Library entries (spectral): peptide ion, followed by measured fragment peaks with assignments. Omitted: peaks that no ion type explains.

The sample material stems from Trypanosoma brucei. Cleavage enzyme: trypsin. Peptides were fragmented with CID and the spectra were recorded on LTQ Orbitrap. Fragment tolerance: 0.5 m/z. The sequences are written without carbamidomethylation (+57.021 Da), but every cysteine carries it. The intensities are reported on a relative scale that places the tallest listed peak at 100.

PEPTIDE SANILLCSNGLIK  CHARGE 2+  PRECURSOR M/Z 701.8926
358.1 7 a(4)
386.1 8 b(4)
471.3 15 a(5)
499.3 24 b(5)
544.4 11 y(5)
594.4 14 b(6)-18
595.3 20 b(6)-17
612.3 44 b(6)
613.4 9 b(6) iso1
623.1 15 y(11)^2
631.4 34 y(6)
692.6 36 precursor-18^2
755.3 17 b(7)-17
772.5 10 b(7)
791.4 100 y(7)
792.5 22 y(7) iso1
859.4 13 b(8)
904.5 76 y(8)
905.6 14 y(8) iso1
1017.5 77 y(9)
1018.4 9 y(9) iso1
1143.6 17 b(11)
1238.7 9 b(12)-18
Confidence: near certain, 99%